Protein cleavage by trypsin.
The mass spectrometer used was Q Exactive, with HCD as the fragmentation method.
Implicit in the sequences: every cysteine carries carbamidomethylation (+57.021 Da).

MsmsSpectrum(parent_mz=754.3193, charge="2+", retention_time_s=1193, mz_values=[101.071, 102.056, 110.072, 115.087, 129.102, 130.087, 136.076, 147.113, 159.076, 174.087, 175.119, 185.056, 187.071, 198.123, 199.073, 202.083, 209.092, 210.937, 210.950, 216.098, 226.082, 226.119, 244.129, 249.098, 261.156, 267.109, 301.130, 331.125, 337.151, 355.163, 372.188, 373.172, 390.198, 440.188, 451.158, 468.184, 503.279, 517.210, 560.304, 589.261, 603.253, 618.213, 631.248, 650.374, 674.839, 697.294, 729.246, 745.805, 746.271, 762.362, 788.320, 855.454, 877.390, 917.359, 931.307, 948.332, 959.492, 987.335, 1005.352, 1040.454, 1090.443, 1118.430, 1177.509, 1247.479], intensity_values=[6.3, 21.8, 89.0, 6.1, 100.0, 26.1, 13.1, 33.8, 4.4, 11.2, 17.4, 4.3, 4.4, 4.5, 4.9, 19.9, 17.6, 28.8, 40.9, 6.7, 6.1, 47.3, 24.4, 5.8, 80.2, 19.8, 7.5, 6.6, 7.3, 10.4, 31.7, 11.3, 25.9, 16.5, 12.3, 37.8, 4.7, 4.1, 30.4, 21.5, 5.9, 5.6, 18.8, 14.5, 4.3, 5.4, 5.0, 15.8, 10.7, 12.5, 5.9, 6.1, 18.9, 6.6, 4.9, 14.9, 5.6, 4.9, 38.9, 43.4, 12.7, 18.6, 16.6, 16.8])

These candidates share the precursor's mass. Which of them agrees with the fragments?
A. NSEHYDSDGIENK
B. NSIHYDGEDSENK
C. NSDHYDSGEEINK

Option: A; peptide: NSEHYDSDGIENK. Count of matched b and y ions: 20 for A, 7 for B and 7 for C.

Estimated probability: 99%
Explained peaks: immonium E (102.056), immonium H (110.072), y1-H2O+ (129.102), y1-NH3+ (130.087), immonium Y (136.076), y1+ (147.113), a2+ (174.087), b2-NH3+ (185.056), b2+ (202.083), y2-NH3+ (244.129), int(EH-H2O) (249.098), y2+ (261.156), int(EH) (267.109), int(HY) (301.130), b3+ (331.125), y3-H2O+ (372.188), y3-NH3+ (373.172), y3+ (390.198), a4+ (440.188), b4-NH3+ (451.158), b4+ (468.184), y4+ (503.279), y5+ (560.304), y10++ (589.261), a5+ (603.253), b5+ (631.248), y12++ (697.294), b6-NH3+ (729.246), parent-NH3++ (745.805), b6+ (746.271), y7+ (762.362), y8+ (877.390), b8-NH3+ (931.307), b8+ (948.332), b9-H2O+ (987.335), b9+ (1005.352), y9+ (1040.454), a10+ (1090.443), b10+ (1118.430), y10+ (1177.509), b11+ (1247.479)